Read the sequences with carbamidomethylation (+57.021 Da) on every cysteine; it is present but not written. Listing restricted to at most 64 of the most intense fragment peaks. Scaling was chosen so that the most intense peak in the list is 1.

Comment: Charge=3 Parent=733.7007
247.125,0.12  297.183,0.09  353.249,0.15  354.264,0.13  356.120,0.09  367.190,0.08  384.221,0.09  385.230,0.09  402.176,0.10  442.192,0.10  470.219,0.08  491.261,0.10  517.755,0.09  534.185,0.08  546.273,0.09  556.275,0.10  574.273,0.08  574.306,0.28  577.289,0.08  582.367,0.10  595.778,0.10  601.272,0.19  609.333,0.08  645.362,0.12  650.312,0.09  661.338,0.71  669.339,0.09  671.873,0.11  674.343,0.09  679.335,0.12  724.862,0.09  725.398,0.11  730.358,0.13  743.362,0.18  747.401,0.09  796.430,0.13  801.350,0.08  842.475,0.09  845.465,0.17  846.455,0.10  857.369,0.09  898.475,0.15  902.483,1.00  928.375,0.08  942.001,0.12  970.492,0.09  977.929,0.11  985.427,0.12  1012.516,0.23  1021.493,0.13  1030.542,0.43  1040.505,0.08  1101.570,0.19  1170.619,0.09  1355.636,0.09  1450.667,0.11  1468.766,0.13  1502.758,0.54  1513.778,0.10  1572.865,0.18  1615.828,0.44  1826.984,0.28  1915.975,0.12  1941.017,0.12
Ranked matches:
1. GDSGGPLLCAGIAQGIASYVHR (very strong)
Chemical formula: C94H151N29O30S
Calculated mass: 2198.0902 Da
Error: -4.5 ppm
Backbone bonds with an ion: 11 of 21
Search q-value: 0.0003
From protein: Chymase (Cma1, P21844)
Protein positions: 201-222
Observed mass: 2198.080 Da
Order not fixed by the main ion series: G1-G4, G5-L7, A10-G11, I16-A17, Y19-R22
Annotation: 574.306 is y_4; 661.338 is y_5; 845.465 is y_7; 902.483 is y_8; 1030.542 is y_9; 1101.570 is y_10; 671.873 is y_13++; 1502.758 is y_14; 1615.828 is y_15; 942.001 is y_18++; 857.369 is b_9; 985.427 is b_11; 1012.516 is y_9-H2O; 743.362 is y_14-NH3++; 356.120 is b_5-H2O; 679.335 is b_8-H2O

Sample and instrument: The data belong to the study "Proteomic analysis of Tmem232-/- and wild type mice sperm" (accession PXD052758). Organism of origin: Mus musculus. Conditions of this sample: material: sperm from caudal epididymis; time: 8 weeks old; multiplexed genotypes: Tmem232 knockout and wild type. The peptides come from proteins digested with trypsin. The instrument was timsTOF Pro. Multiply charged fragments may be listed at their singly charged m/z, since the data were charge-deconvoluted.